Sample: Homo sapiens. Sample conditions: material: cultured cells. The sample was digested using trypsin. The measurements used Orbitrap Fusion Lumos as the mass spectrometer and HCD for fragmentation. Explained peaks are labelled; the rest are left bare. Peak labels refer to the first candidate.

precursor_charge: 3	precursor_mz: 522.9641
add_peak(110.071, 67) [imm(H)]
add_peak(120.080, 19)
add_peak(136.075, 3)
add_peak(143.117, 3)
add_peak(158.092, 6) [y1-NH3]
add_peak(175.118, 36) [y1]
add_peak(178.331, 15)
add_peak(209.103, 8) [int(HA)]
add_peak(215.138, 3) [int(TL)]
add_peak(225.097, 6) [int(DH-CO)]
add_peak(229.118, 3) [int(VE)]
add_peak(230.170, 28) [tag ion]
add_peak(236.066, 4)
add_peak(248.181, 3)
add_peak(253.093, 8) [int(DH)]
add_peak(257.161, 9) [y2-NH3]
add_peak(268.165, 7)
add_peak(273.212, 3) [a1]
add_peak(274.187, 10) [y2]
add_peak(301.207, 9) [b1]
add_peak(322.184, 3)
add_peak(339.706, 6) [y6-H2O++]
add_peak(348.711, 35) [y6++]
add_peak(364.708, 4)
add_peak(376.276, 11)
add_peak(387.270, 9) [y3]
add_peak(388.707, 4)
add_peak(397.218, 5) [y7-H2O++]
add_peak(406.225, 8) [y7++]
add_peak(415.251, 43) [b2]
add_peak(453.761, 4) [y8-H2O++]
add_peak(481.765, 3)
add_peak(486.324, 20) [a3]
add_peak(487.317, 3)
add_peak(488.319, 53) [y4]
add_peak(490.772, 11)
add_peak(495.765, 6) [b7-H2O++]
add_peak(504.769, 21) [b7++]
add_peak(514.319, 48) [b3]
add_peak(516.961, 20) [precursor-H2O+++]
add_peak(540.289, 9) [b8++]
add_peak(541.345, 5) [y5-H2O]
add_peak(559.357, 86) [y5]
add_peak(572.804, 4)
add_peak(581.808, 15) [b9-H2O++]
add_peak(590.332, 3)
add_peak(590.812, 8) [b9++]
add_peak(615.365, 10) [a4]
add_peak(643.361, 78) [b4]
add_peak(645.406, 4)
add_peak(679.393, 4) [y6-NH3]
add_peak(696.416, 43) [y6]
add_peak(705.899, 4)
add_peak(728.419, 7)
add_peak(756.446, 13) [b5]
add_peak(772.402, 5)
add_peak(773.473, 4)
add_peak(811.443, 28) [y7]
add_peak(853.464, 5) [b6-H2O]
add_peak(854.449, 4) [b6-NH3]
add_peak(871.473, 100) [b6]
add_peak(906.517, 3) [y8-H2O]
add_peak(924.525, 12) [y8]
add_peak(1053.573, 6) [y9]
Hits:
- (tmt)-ANVELDHATLVR: 99%
Molecular formula: C65[13C]4H116N19[15N]O21; Monoisotopic mass: 1565.8728 Da; Precursor mass error: -1.5 ppm; Backbone bonds with an ion: 11 of 11; Protein match: Transducin beta-like protein 2 (TBL2, Q9Y4P3); Position in protein: 132-143; Neutral mass: 1565.870 Da; Order not fixed by the main ion series: none